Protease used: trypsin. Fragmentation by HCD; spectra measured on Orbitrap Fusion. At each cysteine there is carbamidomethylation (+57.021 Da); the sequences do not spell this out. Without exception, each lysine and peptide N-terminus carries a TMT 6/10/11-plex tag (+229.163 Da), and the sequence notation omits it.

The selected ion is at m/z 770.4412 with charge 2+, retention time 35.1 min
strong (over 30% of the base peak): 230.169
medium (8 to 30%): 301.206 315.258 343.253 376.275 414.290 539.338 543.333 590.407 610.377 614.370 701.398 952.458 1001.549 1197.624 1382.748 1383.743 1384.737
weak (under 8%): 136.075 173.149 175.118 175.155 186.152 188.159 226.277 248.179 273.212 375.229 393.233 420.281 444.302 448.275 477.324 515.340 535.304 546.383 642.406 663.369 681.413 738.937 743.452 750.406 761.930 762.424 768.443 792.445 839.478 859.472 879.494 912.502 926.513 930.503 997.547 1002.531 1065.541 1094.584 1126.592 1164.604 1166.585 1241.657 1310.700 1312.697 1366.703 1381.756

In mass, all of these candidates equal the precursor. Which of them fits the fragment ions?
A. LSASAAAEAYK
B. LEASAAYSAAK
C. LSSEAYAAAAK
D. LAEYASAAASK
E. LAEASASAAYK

Candidate E.

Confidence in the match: near certain, 99%
Marked peaks: 230.169 -> intact tag, 376.275 -> y1, 343.253 -> b1, 543.333 -> b3, 315.258 -> a1, 414.290 -> b2, 539.338 -> y2, 614.370 -> b4, 1001.549 -> b9, 701.398 -> b5, 610.377 -> y3, 1197.624 -> y10, 768.443 -> y5, 859.472 -> b7, 926.513 -> y7, 997.547 -> y8, 681.413 -> y4, 930.503 -> b8, 839.478 -> y6, 912.502 -> b8-H2O, 515.340 -> a3, 1126.592 -> y9, 136.075 -> Imm-Y, 761.930 -> prec-NH3^2, 1164.604 -> b10